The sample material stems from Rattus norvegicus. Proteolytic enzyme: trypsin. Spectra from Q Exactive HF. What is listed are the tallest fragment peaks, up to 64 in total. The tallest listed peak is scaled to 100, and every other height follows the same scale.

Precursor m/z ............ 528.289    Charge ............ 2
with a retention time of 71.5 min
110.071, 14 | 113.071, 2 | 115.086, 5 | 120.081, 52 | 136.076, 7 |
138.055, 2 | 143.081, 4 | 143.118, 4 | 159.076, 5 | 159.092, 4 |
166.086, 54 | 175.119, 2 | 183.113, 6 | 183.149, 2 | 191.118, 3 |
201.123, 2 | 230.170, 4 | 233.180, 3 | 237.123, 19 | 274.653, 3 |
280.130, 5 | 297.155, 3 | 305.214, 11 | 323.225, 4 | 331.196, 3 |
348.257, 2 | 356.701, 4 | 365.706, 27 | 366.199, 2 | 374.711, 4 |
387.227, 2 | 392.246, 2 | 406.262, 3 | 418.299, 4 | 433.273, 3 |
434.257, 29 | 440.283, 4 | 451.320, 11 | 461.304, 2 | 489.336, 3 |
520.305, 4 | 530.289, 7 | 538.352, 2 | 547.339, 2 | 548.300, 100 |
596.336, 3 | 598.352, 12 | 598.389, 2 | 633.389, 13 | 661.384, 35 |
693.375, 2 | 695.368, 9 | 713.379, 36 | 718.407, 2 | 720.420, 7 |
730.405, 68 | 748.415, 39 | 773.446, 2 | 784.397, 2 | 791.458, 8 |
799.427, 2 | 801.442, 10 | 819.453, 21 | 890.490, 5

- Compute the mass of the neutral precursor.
  Neutral mass: 1054.563 Da; formula: (m/z − 1.00728) × 2.

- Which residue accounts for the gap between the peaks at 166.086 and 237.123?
  That is a gap of 71.037, so it matches alanine (A) (residue mass 71.037).

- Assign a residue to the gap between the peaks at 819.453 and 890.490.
  The residue mass of alanine (A) is 71.037, which matches the gap of 71.037.

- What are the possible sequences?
  * (tmtpro)-ENLSAAF: 99%

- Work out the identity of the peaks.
  m/z 548.30: b2
m/z 730.41: b4-H2O
m/z 166.09: y1
m/z 120.08: imm F
m/z 748.42: b4
m/z 661.38: b3
m/z 434.26: b1
m/z 819.45: b5
m/z 237.12: y2
m/z 633.39: a3
m/z 305.21: tag ion
m/z 801.44: b5-H2O
m/z 791.46: a5
m/z 720.42: a4
m/z 530.29: b2-H2O
m/z 183.11: internal-LS-H2O
m/z 890.49: b6
m/z 115.09: internal-AA-CO
m/z 159.08: internal-SA
m/z 143.08: internal-AA
m/z 520.31: a2
m/z 406.26: a1
m/z 201.12: internal-LS